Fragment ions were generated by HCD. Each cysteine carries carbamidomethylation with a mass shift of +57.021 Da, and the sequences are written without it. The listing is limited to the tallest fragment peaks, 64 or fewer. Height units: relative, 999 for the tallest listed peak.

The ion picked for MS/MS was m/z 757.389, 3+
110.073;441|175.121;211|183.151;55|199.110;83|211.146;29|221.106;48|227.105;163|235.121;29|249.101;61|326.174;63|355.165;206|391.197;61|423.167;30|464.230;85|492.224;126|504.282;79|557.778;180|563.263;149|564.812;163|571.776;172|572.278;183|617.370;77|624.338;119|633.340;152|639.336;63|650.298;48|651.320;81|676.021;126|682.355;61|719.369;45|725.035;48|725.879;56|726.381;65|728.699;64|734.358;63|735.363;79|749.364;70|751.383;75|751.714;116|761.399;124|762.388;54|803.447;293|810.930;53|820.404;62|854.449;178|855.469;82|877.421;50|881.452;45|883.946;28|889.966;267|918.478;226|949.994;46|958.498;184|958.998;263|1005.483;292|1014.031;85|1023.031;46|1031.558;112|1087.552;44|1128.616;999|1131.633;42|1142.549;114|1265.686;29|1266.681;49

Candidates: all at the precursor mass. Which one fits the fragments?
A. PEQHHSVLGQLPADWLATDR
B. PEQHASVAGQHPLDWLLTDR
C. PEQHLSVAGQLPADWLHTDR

Answer: B, PEQHASVAGQHPLDWLLTDR. b and y ions that find a matching peak: 8 for A, 30 for B and 7 for C.

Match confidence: very strong, 99%
Assignments:
110.073 → imm(H)
175.121 → y1
183.151 → int PL-CO
199.110 → a2
211.146 → int PL
227.105 → b2
235.121 → int HP
326.174 → int PLD
355.165 → b3
391.197 → y3
464.230 → a4
492.224 → b4
504.282 → y4
563.263 → b5
564.812 → y9++
571.776 → b11++
572.278 → b11++ iso1
617.370 → y5
624.338 → y10-H2O++
633.340 → y10++
639.336 → y17+++
650.298 → b6
725.035 → y19+++
725.879 → y12++
726.381 → y12++ iso1
734.358 → b14++
749.364 → b7
751.383 → p-H2O+++
751.714 → p-NH3+++
761.399 → y13++
803.447 → y6
810.930 → y14++
820.404 → b8
854.449 → y15++
877.421 → b9
881.452 → y16-NH3++
883.946 → b16++
889.966 → y16++
918.478 → y7
949.994 → y17-NH3++
958.498 → y17++
958.998 → y17++ iso1
1005.483 → b10
1031.558 → y8
1128.616 → y9
1142.549 → b11
1265.686 → y10